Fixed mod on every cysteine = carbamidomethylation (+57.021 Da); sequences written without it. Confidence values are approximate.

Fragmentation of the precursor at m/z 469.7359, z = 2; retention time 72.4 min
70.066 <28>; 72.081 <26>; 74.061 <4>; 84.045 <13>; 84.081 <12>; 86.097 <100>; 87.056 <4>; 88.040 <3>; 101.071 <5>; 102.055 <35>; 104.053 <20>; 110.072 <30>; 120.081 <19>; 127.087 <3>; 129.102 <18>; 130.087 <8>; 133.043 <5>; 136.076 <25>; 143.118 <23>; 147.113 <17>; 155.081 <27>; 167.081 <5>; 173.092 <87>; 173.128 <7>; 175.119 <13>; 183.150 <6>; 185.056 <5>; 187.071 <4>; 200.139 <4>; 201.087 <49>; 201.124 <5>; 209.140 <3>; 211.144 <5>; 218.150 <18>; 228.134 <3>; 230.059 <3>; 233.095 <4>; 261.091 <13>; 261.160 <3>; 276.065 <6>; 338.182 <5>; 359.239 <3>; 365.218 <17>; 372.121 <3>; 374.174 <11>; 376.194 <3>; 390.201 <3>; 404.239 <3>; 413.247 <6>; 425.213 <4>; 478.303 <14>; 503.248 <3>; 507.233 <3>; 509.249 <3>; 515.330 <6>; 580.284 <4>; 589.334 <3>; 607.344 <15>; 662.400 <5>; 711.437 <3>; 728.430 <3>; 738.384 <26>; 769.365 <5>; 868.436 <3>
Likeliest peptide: AEMELFAK
ID confidence: confident, 99%
Mass error: -0.7 ppm
Explained intensity: 63%
Backbone bonds with an ion: 6 of 7
Measured neutral mass: 937.457 Da
Explained peaks: 84.05 immonium E-H2O | 84.08 immonium K-NH3 | 86.10 immonium L/I | 102.06 immonium E | 104.05 immonium M | 120.08 immonium F | 129.10 y1-H2O | 130.09 y1-NH3 | 147.11 y1 | 173.09 a2 | 200.14 y2-H2O | 201.09 b2 | 201.12 y2-NH3 | 218.15 y2 | 233.10 internal EM-CO | 261.09 internal EM | 261.16 internal LF | 365.22 y3 | 374.17 internal MEL | 390.20 internal ELF | 425.21 y7-H2O++ | 478.30 y4 | 589.33 y5-H2O | 607.34 y5 | 738.38 y6

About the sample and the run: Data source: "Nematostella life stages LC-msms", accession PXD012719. The sample was prepared from Nematostella vectensis. The proteins were cleaved with trypsin. Note that the data were acquired on Q Exactive with HCD fragmentation.